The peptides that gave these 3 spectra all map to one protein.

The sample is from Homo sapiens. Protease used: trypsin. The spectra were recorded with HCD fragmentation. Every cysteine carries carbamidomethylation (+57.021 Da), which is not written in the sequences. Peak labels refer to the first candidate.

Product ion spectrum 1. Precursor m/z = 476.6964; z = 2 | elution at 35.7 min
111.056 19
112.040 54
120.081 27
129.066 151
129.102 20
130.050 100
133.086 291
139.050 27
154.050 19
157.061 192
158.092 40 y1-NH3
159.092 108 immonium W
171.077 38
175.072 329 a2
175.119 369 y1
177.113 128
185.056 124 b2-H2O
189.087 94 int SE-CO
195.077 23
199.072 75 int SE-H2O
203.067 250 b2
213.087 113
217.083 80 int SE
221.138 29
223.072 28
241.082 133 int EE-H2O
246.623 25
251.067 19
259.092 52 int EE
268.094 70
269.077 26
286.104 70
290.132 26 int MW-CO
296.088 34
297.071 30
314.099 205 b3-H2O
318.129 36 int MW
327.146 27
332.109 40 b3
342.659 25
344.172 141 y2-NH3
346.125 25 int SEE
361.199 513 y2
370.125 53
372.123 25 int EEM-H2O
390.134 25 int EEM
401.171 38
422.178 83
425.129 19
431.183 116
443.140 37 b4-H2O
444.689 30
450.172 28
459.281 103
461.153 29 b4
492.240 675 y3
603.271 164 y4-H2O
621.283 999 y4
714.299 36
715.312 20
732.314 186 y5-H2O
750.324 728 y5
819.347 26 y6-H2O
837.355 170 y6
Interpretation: N[Deamidated]SEEMWR (confidence 99%)

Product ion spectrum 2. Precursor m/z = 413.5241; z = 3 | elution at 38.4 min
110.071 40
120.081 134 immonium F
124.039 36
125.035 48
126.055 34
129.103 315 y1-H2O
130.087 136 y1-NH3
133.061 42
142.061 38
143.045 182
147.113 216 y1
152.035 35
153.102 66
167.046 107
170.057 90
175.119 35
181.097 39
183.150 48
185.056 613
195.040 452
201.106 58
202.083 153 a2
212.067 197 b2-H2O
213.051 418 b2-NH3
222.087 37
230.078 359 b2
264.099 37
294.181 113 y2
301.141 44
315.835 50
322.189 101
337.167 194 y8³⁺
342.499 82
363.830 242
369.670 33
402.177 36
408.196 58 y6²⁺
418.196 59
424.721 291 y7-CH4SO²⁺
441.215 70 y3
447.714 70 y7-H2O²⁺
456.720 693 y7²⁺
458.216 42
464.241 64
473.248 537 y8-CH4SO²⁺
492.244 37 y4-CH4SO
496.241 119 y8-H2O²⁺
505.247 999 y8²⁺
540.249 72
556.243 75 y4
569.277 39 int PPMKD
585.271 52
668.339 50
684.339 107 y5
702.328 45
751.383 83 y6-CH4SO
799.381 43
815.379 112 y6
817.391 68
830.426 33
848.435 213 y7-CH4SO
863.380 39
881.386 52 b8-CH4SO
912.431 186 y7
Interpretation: DNPPMKDM[Oxidation]FK (confidence 95%)

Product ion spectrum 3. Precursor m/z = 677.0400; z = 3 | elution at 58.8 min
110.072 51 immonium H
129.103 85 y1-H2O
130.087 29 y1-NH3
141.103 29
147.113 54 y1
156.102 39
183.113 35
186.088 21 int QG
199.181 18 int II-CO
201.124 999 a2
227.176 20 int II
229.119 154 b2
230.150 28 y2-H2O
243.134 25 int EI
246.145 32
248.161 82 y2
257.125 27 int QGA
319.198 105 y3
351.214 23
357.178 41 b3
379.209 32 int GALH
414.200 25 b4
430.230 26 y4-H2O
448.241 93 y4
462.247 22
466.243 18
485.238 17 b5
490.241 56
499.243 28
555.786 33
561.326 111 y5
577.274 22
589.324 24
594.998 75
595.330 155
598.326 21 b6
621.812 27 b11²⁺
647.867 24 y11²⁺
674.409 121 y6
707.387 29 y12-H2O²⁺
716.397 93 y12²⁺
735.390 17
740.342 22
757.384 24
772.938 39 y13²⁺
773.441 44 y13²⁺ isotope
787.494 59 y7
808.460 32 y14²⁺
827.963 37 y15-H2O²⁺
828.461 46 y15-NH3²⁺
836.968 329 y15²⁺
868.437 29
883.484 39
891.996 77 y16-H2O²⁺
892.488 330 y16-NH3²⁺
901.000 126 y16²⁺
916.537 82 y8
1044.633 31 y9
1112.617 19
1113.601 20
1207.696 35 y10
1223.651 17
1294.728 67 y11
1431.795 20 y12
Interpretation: DIQGALHSYKEIIIEATK (confidence 99%)

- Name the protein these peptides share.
  Exocyst complex component 8 (EXOC8, Q8IYI6).

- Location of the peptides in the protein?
  DNPPMKDMFK (243-252), DIQGALHSYKEIIIEATK (550-567), NSEEMWR (570-576).

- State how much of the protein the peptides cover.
  That is 35 of 725 residues, so 5%.